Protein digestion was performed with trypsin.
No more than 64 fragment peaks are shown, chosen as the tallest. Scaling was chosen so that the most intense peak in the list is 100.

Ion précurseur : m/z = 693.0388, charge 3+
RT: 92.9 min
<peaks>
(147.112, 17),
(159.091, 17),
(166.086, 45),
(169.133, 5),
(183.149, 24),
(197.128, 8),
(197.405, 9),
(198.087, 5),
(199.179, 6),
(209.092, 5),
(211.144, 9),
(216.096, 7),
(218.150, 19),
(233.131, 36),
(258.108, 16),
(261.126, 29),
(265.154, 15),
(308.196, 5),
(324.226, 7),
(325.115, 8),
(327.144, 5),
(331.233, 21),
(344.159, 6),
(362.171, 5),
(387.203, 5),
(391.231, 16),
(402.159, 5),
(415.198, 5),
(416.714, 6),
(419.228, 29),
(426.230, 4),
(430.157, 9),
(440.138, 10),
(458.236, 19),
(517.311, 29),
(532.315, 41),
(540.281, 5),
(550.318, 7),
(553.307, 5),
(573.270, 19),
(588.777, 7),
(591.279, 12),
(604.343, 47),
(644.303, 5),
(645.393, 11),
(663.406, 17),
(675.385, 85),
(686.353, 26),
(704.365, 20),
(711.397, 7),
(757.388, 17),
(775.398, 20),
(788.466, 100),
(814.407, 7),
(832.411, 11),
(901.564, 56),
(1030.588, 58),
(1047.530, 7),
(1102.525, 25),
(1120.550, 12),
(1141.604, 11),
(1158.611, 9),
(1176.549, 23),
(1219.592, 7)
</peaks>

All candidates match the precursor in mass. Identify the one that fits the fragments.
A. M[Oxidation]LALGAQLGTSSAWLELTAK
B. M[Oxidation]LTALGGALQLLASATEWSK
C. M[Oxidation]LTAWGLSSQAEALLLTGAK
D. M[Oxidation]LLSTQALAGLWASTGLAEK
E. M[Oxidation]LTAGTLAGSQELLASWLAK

It is E, M[Oxidation]LTAGTLAGSQELLASWLAK. Counting the matched b and y ions gives 4 for A, 4 for B, 4 for C, 2 for D and 15 for E.

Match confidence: 99%
Fragment assignments: 147.112 y1; 218.150 y2; 331.233 y3; 517.311 y4; 604.343 y5; 675.385 y6; 788.466 y7; 1030.588 y9; 261.126 b2; 362.171 b3; 591.279 b6; 704.365 b7; 775.398 b8; 832.411 b9; 1176.549 b12; 1141.604 y10-NH3; 197.128 b2-CH4SO; 344.159 b3-H2O; 415.198 b4-H2O; 426.230 b5-CH4SO; 573.270 b6-H2O; 686.353 b7-H2O; 711.397 b8-CH4SO; 757.388 b8-H2O; 814.407 b9-H2O; 233.131 a2; 198.087 int(SQ-H2O); 216.096 int(SQ); 258.108 int(QE); 387.203 int(SWL); 402.159 int(GSQE); 458.236 int(LASW); 159.091 immonium W